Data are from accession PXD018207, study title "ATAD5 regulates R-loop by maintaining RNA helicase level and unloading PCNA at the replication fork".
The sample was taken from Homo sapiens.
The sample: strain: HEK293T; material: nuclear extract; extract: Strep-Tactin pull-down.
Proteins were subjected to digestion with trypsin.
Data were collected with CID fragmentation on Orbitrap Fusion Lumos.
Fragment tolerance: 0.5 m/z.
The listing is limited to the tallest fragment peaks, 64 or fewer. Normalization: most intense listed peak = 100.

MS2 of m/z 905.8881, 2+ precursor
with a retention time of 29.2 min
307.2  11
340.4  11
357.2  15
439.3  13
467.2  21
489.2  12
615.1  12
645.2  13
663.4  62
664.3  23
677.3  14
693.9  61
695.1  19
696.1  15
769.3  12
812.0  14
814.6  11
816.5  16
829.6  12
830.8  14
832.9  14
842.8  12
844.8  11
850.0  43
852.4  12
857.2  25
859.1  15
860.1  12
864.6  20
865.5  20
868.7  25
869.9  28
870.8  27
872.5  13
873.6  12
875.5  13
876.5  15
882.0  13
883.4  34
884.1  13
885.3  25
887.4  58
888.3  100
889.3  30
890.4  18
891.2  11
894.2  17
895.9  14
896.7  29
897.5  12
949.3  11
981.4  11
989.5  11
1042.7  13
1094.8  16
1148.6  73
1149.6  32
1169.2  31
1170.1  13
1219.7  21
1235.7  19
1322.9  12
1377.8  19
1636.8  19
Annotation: y3 489.2, b6 663.4, b6 iso1 664.3, y9 1148.6, y9 iso1 1149.6, y10 1219.7, b11 1235.7, y12 1377.8, b14 1636.8
Candidates, best first: {"C[Carbamidomethyl]C[Carbamidomethyl]ISAAPYRGVSC[Trioxidation]YR": 0.85}
Mods: carbamidomethylation on C1, carbamidomethylation on C2 and trioxidation on C13
Monoisotopic mass: 1809.7597 Da
Mass error: +1.1 ppm
Matched intensity: 20%
Bond coverage: 6 of 14
Taxon: Homo sapiens